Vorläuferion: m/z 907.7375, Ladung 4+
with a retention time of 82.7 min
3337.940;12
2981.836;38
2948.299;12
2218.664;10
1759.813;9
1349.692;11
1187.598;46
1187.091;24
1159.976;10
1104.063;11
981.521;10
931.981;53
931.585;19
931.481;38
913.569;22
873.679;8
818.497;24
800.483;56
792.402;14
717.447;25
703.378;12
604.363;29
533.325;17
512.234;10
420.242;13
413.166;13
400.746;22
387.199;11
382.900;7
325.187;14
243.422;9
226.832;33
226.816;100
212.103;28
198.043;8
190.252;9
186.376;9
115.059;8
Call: [TMTpro]-DIALTIPNLPADEVPVGK[TMTpro]DENDNVEVSR
Confidence in the match: good, 90%
Other possibilities: none in contention
Modifications: a TMTpro tag on the N-terminus and a TMTpro tag on K18
Monoisotopic mass: 3626.9289 Da
Error: -2.2 ppm
Explained intensity: 52%
Bond coverage: 9 of 27
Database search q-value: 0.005
Order taken from the database: P7-L9, P10-V14, P15-D22, N23-R28
Peak assignments: 800.483 b(5)-H2O, 931.981 y(14)++ isotope, 1187.598 y(19)++ isotope, 931.481 y(14)++, 604.363 b(3), 717.447 b(4), 1187.091 y(19)++, 818.497 b(5), 913.569 b(6)-H2O, 931.585 b(6), 533.325 b(2), 325.187 internal IPN, 420.242 b(1), 413.166 internal PADE, 703.378 y(6), 512.234 internal PADEV

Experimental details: Proteolysis: trypsin. The experiment used Orbitrap Fusion Lumos as its mass spectrometer.